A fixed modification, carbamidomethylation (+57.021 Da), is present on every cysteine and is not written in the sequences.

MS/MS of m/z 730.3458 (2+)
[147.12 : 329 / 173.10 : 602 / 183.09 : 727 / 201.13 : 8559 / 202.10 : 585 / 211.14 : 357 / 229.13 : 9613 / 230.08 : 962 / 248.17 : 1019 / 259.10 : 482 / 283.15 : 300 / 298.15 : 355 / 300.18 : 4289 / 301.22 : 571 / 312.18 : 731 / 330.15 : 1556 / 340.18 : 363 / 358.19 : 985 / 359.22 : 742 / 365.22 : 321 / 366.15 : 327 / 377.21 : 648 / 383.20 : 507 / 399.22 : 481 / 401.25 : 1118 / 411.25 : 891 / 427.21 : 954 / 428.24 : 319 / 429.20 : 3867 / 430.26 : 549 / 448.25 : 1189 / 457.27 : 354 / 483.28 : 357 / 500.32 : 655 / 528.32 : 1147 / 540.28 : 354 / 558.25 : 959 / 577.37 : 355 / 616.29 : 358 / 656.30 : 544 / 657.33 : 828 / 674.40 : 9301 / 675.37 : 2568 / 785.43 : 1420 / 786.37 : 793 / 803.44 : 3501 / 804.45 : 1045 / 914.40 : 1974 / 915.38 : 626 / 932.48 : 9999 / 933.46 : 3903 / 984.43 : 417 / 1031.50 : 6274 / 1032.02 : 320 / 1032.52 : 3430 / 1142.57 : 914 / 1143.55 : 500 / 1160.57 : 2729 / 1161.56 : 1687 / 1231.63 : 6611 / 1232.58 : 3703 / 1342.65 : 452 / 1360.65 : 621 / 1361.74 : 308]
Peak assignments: 147.12: y1 +K | 248.17: y2 +T | 377.21: y3 +E | 448.25: y4 +A | 577.37: y5 +E | 674.40: y6 +P | 803.44: y7 +E | 932.48: y8 +E | 1031.50: y9 +V | 1160.57: y10 +E | 1231.63: y11 +A | 616.29: y11++ | 1360.65: y12 +E | 229.13: b2 +VE | 300.18: b3 +A | 429.20: b4 +E | 528.32: b5 +V | 657.33: b6 +E | 656.30: y6-H2O | 785.43: y7-H2O | 914.40: y8-H2O | 1142.57: y10-H2O | 1342.65: y12-H2O | 211.14: b2-H2O | 283.15: b3-NH3 | 411.25: b4-H2O | 201.13: a2 | 401.25: a4 | 500.32: a5 | 984.43: a9 | 675.37: y6 iso1 | 804.45: y7 iso1 | 933.46: y8 iso1 | 1161.56: y10 iso1 | 1232.58: y11 iso1 | 1361.74: y12 iso1
Ranked matches:
1. VEAEVEEPEAETK (near certain, 99%)
Mods: none | Chemical formula: C61H98N14O27 | Precursor mass error: +3.1 ppm | Explained intensity: 83% | Source protein: Large ribosomal subunit protein eL31 (rpl31e, A9A1I0) | Organism: Nitrosopumilus maritimus | Precursor neutral mass: 1458.677 Da

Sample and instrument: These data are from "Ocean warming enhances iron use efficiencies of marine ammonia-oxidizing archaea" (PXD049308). Taxon: Nitrosopumilus maritimus SCM1. Sample details: strain: SCM1; material: whole cells; medium: trace metal clean medium with 1 mM ammonia. The proteins were cleaved with trypsin. Tandem mass spectra were obtained on Orbitrap Fusion. Fragment tolerance: 0.5 m/z.